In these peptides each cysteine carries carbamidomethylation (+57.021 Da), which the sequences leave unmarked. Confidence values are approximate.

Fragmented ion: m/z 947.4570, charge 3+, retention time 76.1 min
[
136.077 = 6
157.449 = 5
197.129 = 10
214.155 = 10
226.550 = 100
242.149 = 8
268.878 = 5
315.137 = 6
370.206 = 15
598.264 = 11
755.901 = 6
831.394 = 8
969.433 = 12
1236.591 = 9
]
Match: QLQPGEQWIVNNDHLVAWNCQYK (prob. 0.60); else something else (prob. 0.40)
Annotation:
- b3, 370.206
- y7, 969.433
- y4, 598.264
- a2, 214.155
- b2, 242.149
- imm. Y, 136.077

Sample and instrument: Organism of origin: Fomitopsis pinicola. Proteolytic enzyme: trypsin. MS/MS acquired on Orbitrap Exploris 480.